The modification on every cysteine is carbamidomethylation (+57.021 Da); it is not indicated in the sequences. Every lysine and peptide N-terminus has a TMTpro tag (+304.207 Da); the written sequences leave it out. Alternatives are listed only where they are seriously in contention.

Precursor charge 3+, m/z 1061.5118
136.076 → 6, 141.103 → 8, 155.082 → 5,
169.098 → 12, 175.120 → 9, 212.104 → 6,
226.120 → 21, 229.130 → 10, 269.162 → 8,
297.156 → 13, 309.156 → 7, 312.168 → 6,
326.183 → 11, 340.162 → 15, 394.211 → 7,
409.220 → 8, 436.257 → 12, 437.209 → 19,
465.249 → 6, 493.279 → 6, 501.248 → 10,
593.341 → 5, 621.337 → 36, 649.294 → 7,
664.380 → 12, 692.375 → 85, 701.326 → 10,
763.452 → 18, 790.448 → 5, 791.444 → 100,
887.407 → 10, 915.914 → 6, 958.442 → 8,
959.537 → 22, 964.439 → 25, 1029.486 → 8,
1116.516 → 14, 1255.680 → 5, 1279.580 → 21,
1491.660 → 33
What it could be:
- MGQAVPAPAGAPPGGQPDYSAAWAEYYR - 90%
Formula: C138[13C]7H209N35[15N]2O42S; Theoretical neutral mass: 3181.5252 Da; Intensity explained: 88%; Backbone bonds with an ion: 17 of 27; Source protein: Far upstream element-binding protein 1 (Fubp1, Q91WJ8); Residues: 589-616; Neutral mass: 3181.514 Da
Peak labels:
175.120: y1
501.248: y3
701.326: y5
887.407: y6
958.442: y7
1029.486: y8
1116.516: y9
1279.580: y10
1491.660: y12
915.914: y16^2
964.439: y17^2
436.257: b1
493.279: b2
621.337: b3
692.375: b4
791.444: b5
959.537: b7
1255.680: b11
593.341: a3
664.380: a4
763.452: a5
141.103: internal PA-CO
155.082: internal PG
169.098: internal PA
212.104: internal PGG
226.120: internal QP
297.156: internal APAG
309.156: internal PPGG
340.162: internal PGGQ
394.211: internal PAPAG
465.249: internal PAPAGA
136.076: imm(Y)

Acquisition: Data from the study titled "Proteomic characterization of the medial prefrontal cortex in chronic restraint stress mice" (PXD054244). Origin (species): Mus musculus. Chronic restraint stress was used to model depression in mice, and proteins of the medial prefrontal cortex were compared between stressed and control mice by TMT-labelled quantitative proteomics. Differential proteins were analysed for functional enrichment, pointing to synaptic function, autophagy and Wnt2b/beta-catenin signalling. Sample conditions: material: medial prefrontal cortex. The peptides result from digestion with trypsin. Note that the instrument was Orbitrap Fusion Lumos.